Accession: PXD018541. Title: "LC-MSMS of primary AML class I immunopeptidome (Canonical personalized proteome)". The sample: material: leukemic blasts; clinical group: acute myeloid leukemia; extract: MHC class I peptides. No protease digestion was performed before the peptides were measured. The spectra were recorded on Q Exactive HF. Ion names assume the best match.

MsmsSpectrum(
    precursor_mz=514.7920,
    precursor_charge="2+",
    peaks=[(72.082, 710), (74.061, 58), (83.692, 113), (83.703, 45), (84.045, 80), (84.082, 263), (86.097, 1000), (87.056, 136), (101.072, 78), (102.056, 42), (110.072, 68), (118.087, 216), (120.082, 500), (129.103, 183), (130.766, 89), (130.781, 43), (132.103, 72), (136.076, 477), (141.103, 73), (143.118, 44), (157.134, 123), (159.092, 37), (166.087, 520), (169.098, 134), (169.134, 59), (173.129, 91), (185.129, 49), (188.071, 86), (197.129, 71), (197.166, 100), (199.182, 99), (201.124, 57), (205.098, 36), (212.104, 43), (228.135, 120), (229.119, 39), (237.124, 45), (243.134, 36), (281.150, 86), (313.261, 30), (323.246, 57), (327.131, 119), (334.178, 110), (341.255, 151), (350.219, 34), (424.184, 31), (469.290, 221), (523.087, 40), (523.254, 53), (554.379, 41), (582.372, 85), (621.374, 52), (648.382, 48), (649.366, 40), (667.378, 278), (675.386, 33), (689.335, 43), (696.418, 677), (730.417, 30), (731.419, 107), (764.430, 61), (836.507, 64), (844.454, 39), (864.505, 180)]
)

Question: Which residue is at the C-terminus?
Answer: It is phenylalanine (F).

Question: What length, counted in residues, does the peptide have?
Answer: Peptide length = 9 residues.

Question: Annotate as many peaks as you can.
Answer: V immonium = 72.082, K-NH3 immonium = 84.082, L/I immonium = 86.097, N immonium = 87.056, F immonium = 120.082, y1 = 166.087, a3 = 313.261, b3-H2O = 323.246, internal PND = 327.131, b3 = 341.255, internal PNDP = 424.184, internal PNDPV = 523.254, b6-H2O = 649.366, b6 = 667.378, b7 = 764.430

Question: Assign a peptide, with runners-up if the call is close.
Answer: KVLPNDPVF - very likely

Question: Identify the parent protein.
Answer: Cyclin-H (CCNH, P51946), residues 39 to 47.

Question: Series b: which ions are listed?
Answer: b3, b6 and b7.

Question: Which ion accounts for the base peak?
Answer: m/z 86.097 is L/I immonium: the immonium ion of leucine or isoleucine.

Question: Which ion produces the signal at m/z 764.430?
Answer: m/z 764.430 is assigned as b7, that is, the first 7 residues (KVLPNDP), charge 1+.